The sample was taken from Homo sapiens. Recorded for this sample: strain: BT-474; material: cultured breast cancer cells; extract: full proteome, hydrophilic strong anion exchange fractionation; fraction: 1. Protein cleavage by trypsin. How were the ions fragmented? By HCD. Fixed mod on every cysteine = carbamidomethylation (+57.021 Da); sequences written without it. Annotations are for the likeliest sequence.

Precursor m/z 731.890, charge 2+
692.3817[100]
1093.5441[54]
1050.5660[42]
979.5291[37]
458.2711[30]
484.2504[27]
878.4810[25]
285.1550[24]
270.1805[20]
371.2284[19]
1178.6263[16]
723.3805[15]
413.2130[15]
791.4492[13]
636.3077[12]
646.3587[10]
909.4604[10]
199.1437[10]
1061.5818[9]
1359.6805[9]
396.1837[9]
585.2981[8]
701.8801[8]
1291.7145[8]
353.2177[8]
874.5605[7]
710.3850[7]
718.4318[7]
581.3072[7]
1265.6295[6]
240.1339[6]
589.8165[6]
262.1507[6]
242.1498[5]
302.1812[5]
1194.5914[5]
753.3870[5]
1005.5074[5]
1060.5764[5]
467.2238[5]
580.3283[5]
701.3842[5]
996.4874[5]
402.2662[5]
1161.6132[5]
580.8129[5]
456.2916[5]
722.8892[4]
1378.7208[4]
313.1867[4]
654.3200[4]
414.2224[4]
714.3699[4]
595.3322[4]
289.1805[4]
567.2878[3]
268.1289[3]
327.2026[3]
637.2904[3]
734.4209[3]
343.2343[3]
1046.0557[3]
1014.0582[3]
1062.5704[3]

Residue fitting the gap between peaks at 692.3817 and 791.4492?
Delta = 99.0675; match: valine (V) (residue mass 99.0684).

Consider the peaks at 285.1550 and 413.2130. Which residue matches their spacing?
The gap amounts to 128.0580; the matching residue is glutamine (Q) at residue mass 128.0586.

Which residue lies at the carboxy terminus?
Arginine [R].

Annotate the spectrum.
262.1507 [y2 +SR] | 458.2711 [y4 +PV] | 595.3322 [y5 +H] | 692.3817 [y6 +P] | 791.4492 [y7 +V] | 878.4810 [y8 +S] | 979.5291 [y9 +T] | 1050.5660 [y10 +A] | 1178.6263 [y11 +Q] | 589.8165 [y11²⁺] | 1291.7145 [y12 +L] | 646.3587 [y12²⁺] | 285.1550 [b2 +[+43.0058]-QL] | 413.2130 [b3 +Q] | 484.2504 [b4 +A] | 585.2981 [b5 +T] | 1005.5074 [b9] | 580.8129 [y11-H2O²⁺] | 581.3072 [y11-NH3²⁺] | 268.1289 [b2-NH3] | 396.1837 [b3-NH3] | 467.2238 [b4-NH3] | 567.2878 [b5-H2O] | 654.3200 [b6-H2O] | 753.3870 [b7-H2O] | 722.8892 [prec-H2O²⁺] | 723.3805 [prec-NH3²⁺] | 242.1498 [int. LQ] | 313.1867 [int. LQA]

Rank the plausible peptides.
[+43.0058]-QLQATSVPHPVSR
Confidence in the match: 0.99

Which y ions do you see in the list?
y2, y4, y5, y6, y7, y8, y9, y10, y11 and y12.